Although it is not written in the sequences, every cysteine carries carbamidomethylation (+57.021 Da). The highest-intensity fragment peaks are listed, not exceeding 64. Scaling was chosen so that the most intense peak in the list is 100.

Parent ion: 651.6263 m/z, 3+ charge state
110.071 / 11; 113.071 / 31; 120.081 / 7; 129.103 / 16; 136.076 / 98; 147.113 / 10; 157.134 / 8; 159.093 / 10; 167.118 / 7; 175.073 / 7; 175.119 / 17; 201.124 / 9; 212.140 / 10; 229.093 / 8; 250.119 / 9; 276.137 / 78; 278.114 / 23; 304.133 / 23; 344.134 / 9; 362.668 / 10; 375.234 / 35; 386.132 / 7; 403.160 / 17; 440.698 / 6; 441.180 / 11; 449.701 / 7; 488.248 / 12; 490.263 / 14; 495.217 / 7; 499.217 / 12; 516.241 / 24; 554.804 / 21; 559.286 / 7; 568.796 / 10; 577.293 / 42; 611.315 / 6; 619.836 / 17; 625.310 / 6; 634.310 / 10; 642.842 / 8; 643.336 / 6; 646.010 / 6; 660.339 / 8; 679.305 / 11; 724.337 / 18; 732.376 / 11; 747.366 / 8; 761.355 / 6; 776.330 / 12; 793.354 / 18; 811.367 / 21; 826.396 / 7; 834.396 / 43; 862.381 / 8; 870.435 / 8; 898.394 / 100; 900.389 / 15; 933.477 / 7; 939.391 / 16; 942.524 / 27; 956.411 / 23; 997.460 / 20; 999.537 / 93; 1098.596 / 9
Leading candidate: SSNNIYNYVSSM[+15.9949]SN[+0.9840]SLR (almost certain)
Monoisotopic mass: 1951.8582 Da
Mass error: -0.6 ppm
Explained intensity: 56%
Backbone bonds with an ion: 13 of 16
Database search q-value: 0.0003
Observed mass: 1951.857 Da
Residues whose order the peaks leave open: S15-L16
Matched peaks:
110.071 / 11 = unknown; 113.071 / 31 = unknown; 120.081 / 7 = unknown; 129.103 / 16 = unknown; 136.076 / 98 = Y immonium; 147.113 / 10 = unknown; 157.134 / 8 = unknown; 159.093 / 10 = unknown; 167.118 / 7 = unknown; 175.073 / 7 = b2; 175.119 / 17 = y1; 201.124 / 9 = SL internal; 212.140 / 10 = unknown; 229.093 / 8 = NN internal; 250.119 / 9 = YN-CO internal; 276.137 / 78 = unknown; 278.114 / 23 = YN internal; 304.133 / 23 = unknown; 344.134 / 9 = unknown; 362.668 / 10 = y6++; 375.234 / 35 = y3; 386.132 / 7 = b4-NH3; 403.160 / 17 = b4; 440.698 / 6 = y8-H2O++; 441.180 / 11 = y8-NH3++; 449.701 / 7 = y8++; 488.248 / 12 = a5; 490.263 / 14 = y4; 495.217 / 7 = unknown; 499.217 / 12 = b5-NH3; 516.241 / 24 = b5; 554.804 / 21 = unknown; 559.286 / 7 = y5-H2O; 568.796 / 10 = unknown; 577.293 / 42 = y5; 611.315 / 6 = unknown; 619.836 / 17 = unknown; 625.310 / 6 = unknown; 634.310 / 10 = unknown; 642.842 / 8 = unknown; 643.336 / 6 = unknown; 646.010 / 6 = unknown; 660.339 / 8 = unknown; 679.305 / 11 = b6; 724.337 / 18 = y6; 732.376 / 11 = unknown; 747.366 / 8 = y7-CH4SO; 761.355 / 6 = unknown; 776.330 / 12 = b7-NH3; 793.354 / 18 = b7; 811.367 / 21 = y7; 826.396 / 7 = unknown; 834.396 / 43 = y8-CH4SO; 862.381 / 8 = unknown; 870.435 / 8 = unknown; 898.394 / 100 = y8; 900.389 / 15 = unknown; 933.477 / 7 = unknown; 939.391 / 16 = b8-NH3; 942.524 / 27 = unknown; 956.411 / 23 = b8; 997.460 / 20 = y9; 999.537 / 93 = unknown; 1098.596 / 9 = unknown

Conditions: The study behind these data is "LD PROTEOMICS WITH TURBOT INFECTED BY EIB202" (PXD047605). Organism: Scophthalmus maximus. Conditions of this sample: material: liver lipid droplets; time: 48 hours post-injection; treatment: PBS injection (control). Proteolytic enzyme: trypsin. Which instrument and fragmentation? Q Exactive HF and HCD.